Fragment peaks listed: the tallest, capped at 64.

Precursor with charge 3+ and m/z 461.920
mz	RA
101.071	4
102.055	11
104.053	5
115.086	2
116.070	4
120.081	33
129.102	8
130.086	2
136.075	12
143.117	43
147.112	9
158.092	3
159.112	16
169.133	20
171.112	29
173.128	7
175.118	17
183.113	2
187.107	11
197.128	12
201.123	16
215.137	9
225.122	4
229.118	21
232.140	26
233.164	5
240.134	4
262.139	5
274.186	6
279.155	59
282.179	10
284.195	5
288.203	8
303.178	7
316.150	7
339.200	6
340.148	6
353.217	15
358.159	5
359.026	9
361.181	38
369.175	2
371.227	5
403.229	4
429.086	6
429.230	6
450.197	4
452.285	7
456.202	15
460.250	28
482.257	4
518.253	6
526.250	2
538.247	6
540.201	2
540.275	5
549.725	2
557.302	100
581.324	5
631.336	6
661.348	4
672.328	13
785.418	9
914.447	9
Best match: AVLSVELDPVEGR
Probability: 0.99
Theoretical neutral mass: 1382.7405 Da; Backbone bonds with an ion: 11 of 12; Species: Homo sapiens; Residues the ladder does not order: A1-V2
Explained peaks:
* 557.30 = y5
* 279.16 = y5++
* 143.12 = a2
* 361.18 = y3
* 171.11 = b2
* 460.25 = y4
* 232.14 = y2
* 229.12 = internal VE
* 169.13 = internal PV-CO
* 175.12 = y1
* 201.12 = internal LS
* 159.11 = internal SV-CO
* 353.22 = b4-H2O
* 672.33 = y6
* 197.13 = internal PV
* 187.11 = internal SV
* 102.06 = immonium E
* 785.42 = y7
* 914.45 = y8
* 452.29 = b5-H2O
* 316.15 = internal SVE
* 173.13 = internal LS-CO
* 340.15 = internal ELD-H2O
* 429.23 = internal LSVE
* 358.16 = internal ELD
* 284.20 = b3
* 371.23 = b4
* 540.28 = y5-NH3
* 581.32 = b6-H2O
* 158.09 = y1-NH3
* 183.11 = internal LS-H2O

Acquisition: Source organism: Homo sapiens. Sample conditions: material: colorectal tissue, microdissected cells (FFPE); clinical group: cancer. Proteolysis was carried out with trypsin. Note that fragmentation was by HCD.